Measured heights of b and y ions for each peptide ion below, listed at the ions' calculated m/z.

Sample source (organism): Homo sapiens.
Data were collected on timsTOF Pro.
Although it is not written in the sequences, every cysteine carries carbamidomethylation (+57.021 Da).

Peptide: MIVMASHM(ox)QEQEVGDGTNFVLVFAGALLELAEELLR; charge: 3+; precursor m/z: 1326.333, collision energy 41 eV
245.132 [43] "b_2" | 288.203 [63] "y_2" | 401.287 [34] "y_3" |
530.330 [100] "y_4" | 659.372 [96] "y_5" | 716.307 [76] "b_12++" |
730.409 [87] "y_6" | 765.841 [58] "b_13++" | 772.938 [47] "y_14++" |
843.493 [42] "y_7" | 879.014 [57] "y_16++" | 880.376 [45] "b_16++" |
928.548 [48] "y_17++" | 930.900 [60] "b_17++" | 972.536 [70] "y_8" |
1045.463 [97] "b_9" | 1059.104 [47] "y_19++" | 1061.456 [57] "b_19++" |
1085.620 [76] "y_9" | 1110.990 [27] "b_20++" | 1138.138 [23] "y_21++" |
1167.532 [59] "b_21++" | 1198.704 [36] "y_10" | 1217.066 [52] "b_22++" |
1269.741 [30] "y_11" | 1290.600 [57] "b_23++" | 1326.119 [53] "b_24++" |
1326.763 [63] "y_12" | 1354.630 [33] "b_25++" | 1390.148 [40] "b_26++" |
1397.800 [15] "y_13" | 1431.607 [29] "b_12" | 1466.769 [15] "y_27++" |
1503.232 [54] "b_28++" | 1530.675 [46] "b_13" | 1544.868 [15] "y_14" |
1567.753 [35] "b_29++"

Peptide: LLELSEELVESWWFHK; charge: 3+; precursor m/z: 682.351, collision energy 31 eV
227.175 [57] "b_2" | 284.172 [69] "y_2" | 356.218 [15] "b_3" |
616.317 [47] "y_9++" | 680.838 [70] "y_10++" | 788.875 [62] "y_12++" |
803.399 [27] "y_5" | 814.419 [22] "b_7" | 845.417 [100] "y_13++" |
890.431 [21] "y_6" | 909.938 [32] "y_14++" | 927.503 [37] "b_8" |
966.481 [79] "y_15++" | 1019.473 [29] "y_7" | 1118.542 [34] "y_8" |
1231.626 [31] "y_9"

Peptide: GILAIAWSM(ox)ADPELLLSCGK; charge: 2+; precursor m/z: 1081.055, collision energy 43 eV
355.234 [52] "b_4" | 451.197 [79] "y_4" | 468.318 [47] "b_5" |
539.355 [36] "b_6" | 564.281 [48] "y_5" | 677.365 [100] "y_6" |
725.434 [64] "b_7" | 790.449 [32] "y_7" | 812.466 [35] "b_8" |
959.502 [44] "b_9" | 1016.544 [64] "y_9" | 1030.539 [17] "b_10" |
1131.571 [10] "y_10" | 1145.566 [25] "b_11" | 1349.644 [20] "y_12" |
1436.676 [17] "y_13"